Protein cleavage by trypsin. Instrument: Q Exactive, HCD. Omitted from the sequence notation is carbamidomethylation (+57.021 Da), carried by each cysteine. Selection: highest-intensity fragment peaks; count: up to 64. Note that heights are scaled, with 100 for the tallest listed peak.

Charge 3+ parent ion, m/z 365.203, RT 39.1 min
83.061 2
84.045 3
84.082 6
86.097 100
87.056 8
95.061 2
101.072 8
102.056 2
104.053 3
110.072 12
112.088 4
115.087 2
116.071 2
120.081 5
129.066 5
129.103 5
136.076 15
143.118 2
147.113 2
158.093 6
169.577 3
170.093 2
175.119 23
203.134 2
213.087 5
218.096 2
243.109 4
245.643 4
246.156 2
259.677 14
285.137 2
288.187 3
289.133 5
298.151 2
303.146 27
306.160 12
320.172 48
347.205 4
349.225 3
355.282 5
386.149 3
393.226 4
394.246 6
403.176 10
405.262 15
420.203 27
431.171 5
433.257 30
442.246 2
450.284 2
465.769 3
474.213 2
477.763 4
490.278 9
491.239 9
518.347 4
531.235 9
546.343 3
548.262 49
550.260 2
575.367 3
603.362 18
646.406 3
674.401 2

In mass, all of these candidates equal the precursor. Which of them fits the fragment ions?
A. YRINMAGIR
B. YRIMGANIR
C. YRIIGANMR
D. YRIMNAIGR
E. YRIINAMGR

Choice C, YRIIGANMR.

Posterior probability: 0.99
Assignments: immonium L/I at 86.097, y5 at 548.262, b2 at 320.172, b3 at 433.257, y3 at 420.203, b2-NH3 at 303.146, y1 at 175.119, b5 at 603.362, a3 at 405.262, immonium Y at 136.076, y2 at 306.160, y3-NH3 at 403.176, y5-NH3 at 531.235, y4 at 491.239, GA-CO internal at 101.072, immonium N at 87.056, y1-NH3 at 158.093, y2-NH3 at 289.133, GA internal at 129.066, a4 at 518.347, immonium R-NH3 at 112.088, GAN internal at 243.109, a6 at 646.406, a5 at 575.367, y8++ at 465.769, b4 at 546.343, immonium M at 104.053, b6 at 674.401, y4-NH3 at 474.213